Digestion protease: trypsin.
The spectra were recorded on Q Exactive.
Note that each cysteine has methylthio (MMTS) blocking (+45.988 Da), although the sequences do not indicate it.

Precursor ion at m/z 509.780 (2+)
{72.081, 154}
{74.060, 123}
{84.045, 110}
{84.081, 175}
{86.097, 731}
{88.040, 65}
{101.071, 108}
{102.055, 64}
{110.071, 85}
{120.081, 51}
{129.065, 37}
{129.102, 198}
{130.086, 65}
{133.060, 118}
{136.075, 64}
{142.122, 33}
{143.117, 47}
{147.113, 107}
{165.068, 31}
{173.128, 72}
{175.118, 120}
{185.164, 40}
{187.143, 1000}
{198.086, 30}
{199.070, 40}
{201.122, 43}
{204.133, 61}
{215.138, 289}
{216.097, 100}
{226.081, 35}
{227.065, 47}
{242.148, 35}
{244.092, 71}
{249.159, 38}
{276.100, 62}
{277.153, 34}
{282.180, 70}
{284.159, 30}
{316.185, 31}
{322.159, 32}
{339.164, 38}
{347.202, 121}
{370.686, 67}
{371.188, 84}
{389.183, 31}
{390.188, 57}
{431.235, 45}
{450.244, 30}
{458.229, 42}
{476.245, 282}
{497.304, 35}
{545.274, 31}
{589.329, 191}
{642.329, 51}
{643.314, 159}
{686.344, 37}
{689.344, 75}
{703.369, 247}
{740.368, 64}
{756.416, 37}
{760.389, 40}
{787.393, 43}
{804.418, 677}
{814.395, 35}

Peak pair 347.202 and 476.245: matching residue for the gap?
The peaks are 129.043 apart, matching glutamate (E) with residue mass 129.043.

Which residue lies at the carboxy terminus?
Arginine, written R.

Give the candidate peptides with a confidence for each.
- TLTNIETAR, 99%

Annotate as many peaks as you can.
74.060 → a_1
84.045 → E-18 immonium
86.097 → L/I immonium
102.055 → E immonium
175.118 → y_1
187.143 → a_2
198.086 → int TN-18
215.138 → b_2
216.097 → int TN
316.185 → b_3
347.202 → y_3
450.244 → y_8-18^2+
458.229 → y_4-18
476.245 → y_4
589.329 → y_5
686.344 → y_6-17
703.369 → y_6
787.393 → y_7-17
804.418 → y_7